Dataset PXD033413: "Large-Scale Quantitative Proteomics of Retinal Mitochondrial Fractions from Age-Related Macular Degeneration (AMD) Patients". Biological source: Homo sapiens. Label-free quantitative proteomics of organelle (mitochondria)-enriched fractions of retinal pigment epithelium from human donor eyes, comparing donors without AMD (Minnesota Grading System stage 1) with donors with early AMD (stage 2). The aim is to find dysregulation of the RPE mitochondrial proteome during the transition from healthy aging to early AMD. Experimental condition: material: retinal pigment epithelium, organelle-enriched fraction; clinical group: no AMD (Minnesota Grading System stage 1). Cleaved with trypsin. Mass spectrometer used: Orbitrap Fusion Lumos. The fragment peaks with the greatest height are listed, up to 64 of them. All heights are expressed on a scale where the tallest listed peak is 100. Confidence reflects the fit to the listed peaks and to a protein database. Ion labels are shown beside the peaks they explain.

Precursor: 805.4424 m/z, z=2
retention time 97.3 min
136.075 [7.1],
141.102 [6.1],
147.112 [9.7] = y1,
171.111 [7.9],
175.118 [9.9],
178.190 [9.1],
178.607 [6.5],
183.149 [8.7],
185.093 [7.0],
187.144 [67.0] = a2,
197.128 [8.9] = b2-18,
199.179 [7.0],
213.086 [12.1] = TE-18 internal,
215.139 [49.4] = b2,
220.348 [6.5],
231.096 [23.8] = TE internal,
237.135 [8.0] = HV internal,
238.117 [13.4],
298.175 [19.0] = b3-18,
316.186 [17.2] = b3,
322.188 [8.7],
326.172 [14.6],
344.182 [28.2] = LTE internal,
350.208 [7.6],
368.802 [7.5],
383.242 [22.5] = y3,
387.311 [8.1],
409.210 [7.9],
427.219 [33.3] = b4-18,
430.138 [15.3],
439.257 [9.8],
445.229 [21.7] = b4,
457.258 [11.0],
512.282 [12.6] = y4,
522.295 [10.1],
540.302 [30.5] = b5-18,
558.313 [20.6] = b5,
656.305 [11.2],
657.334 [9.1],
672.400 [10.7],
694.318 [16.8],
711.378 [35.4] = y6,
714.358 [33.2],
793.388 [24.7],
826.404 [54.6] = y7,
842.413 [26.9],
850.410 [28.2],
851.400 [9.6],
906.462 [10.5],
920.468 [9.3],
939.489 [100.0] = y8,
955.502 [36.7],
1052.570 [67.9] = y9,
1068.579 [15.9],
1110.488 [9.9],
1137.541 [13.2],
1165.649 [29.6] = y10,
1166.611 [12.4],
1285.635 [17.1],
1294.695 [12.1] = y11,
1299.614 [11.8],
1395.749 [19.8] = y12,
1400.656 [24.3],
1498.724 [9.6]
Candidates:
- TLTELILDAQEHVK	secure
Calculated monoisotopic mass: 1608.8723 Da
Precursor mass error: -1.3 ppm
Bond coverage: 10 of 13
Organism: Homo sapiens
Observed mass: 1608.870 Da
Apparently also in the isolation window: LPDGC(+57.02)LLQGTFYAR, charge 2, m/z 805.90; its peaks: y1 at 175.118 | b3 at 326.172 | b6 at 656.305 | y5 at 657.334 | y6 at 714.358 | y7 at 842.413 | y8 at 955.502 | y9 at 1068.579 | y11 at 1285.635 | y12 at 1400.656